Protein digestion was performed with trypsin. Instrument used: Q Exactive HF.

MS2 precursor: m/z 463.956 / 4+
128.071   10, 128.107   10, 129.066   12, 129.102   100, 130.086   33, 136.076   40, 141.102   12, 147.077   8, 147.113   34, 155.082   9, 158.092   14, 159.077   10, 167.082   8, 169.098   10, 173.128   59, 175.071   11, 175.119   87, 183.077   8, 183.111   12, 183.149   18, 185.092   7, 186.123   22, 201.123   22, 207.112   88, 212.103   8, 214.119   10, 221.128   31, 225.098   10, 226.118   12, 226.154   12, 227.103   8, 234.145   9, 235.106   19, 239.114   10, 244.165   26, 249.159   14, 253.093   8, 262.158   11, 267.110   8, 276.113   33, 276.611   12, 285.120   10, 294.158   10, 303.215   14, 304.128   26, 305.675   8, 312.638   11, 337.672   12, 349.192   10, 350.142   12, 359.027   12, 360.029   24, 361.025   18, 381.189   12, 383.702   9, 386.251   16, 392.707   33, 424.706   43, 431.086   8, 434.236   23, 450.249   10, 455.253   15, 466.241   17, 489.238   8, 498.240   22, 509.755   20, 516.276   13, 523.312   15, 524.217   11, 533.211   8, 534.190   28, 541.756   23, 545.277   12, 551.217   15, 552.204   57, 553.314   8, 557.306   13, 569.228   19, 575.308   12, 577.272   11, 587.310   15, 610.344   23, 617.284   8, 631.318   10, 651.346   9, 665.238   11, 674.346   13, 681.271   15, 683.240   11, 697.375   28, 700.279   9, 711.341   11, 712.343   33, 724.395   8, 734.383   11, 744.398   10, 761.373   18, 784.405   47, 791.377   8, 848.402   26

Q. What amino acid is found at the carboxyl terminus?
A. Arginine (R).

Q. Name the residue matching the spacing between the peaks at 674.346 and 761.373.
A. A residue mass of 87.032, that of serine (S), matches the observed gap of 87.027.

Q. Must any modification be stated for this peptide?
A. Modified: yes (oxidation on M14).

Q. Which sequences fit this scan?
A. QTHDSMASFSSSHM[Oxidation]KR
Probability correct: 0.99

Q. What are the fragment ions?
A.
y1	175.119
b5-NH3	552.204
y7-CH4SO	784.405
y7 2+	424.706
y7-CH4SO 2+	392.707
b5-H2O 2+	276.113
y6-CH4SO	697.375
y7	848.402
y9 2+	541.756
y5-CH4SO	610.344
y8 2+	498.240
y9-CH4SO 2+	509.755
b5	569.228
y6	761.373
y8-CH4SO 2+	466.241
y3-CH4SO	386.251
b5-H2O	551.217
y4-CH4SO	523.312
y4	587.310
y1-NH3	158.092
y2	303.215
y5	674.346
y10-CH4SO 2+	545.277
y6 2+	381.189
b3-NH3	350.142
y5 2+	337.672
y4-CH4SO 2+	262.158
y10 2+	577.272
b6-NH3	683.240
b5 2+	285.120
y3	450.249
y6-CH4SO 2+	349.192
y4 2+	294.158
b6	700.279
b2-H2O	212.103
y5-CH4SO 2+	305.675
y8-H2O 2+	489.238

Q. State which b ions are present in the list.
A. b5 and b6.

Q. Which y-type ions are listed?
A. y1, y2, y3, y4, y5, y6, y7, y8, y9 and y10.

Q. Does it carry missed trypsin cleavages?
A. Missed cleavages: 1; C-terminal to K15.